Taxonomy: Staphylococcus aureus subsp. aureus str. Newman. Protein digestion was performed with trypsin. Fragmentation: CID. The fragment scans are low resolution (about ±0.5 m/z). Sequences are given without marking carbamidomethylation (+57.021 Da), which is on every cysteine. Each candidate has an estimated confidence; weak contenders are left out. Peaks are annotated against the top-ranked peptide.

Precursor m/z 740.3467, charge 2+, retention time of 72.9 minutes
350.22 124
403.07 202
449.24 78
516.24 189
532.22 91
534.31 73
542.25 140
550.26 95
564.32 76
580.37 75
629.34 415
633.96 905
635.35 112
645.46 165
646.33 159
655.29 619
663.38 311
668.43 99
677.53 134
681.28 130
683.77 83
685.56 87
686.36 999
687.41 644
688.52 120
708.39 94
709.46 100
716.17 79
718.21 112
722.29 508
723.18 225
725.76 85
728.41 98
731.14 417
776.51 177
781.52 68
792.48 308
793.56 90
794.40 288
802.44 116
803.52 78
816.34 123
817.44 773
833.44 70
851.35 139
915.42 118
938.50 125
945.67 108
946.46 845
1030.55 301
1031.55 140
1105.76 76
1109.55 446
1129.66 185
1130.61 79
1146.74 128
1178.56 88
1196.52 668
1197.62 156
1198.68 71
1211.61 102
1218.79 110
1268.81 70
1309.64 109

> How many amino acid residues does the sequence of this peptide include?
The peptide is 15 residues long.

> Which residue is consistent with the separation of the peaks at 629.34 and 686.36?
The gap equals 57.02 and corresponds to glycine (G), which has a residue mass of 57.02.

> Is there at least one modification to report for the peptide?
Yes, it is modified: a heavy SILAC label on K15.

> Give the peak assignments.
y6 542.25, y7 +S 629.34, y8 +G 686.36, y9 +M 817.44, y10 +E 946.46, y11 +Y 1109.55, y12 +S 1196.52, y13 +I 1309.64, y13^2 655.29, b5 534.31, b6 +E 663.38, b7 +M 794.40, b8 +G 851.35, b9 +S 938.50, b12 +DGT 1211.61, y12-H2O 1178.56, b5-H2O 516.24, b6-H2O 645.46, b8-H2O 833.44, a6 635.35, parent-H2O^2 731.14, y12 M+1 1197.62

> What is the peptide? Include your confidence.
1) GIISYEMGSDGTGGK[Label:13C(6)15N(2)]	confident